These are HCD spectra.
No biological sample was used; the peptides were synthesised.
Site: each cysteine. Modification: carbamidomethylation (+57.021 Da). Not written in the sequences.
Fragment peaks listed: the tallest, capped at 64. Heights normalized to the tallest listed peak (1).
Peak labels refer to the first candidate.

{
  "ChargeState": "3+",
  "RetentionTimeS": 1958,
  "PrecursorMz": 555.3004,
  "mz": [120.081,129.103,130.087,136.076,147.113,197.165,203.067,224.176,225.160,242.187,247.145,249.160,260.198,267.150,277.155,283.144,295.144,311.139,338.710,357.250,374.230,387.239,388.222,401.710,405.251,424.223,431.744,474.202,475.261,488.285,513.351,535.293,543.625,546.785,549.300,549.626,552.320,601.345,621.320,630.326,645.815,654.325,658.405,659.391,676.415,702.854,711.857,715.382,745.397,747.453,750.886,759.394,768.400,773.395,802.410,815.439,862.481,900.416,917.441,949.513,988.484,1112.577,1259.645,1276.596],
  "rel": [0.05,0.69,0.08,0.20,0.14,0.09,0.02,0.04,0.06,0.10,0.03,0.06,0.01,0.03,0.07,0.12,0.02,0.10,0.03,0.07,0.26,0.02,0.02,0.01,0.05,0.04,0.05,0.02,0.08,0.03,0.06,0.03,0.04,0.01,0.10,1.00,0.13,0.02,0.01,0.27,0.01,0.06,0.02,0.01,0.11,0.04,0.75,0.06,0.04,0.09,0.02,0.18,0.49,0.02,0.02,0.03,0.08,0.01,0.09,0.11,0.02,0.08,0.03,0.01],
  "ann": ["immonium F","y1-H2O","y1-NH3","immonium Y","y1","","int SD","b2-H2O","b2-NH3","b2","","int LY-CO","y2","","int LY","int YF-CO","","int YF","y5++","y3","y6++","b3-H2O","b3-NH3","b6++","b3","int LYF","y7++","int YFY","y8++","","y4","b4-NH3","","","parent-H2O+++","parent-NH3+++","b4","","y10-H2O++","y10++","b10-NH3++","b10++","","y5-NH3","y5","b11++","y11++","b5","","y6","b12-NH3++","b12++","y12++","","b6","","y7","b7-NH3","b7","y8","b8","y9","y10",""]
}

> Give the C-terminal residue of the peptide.
K (lysine).

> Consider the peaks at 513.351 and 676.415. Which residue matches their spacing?
They sit 163.064 apart, and that matches tyrosine (Y) (residue mass 163.063).

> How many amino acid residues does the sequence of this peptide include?
The peptide has 13 residues.

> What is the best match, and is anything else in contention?
#1 KLYFYSDAYRPLK [0.99]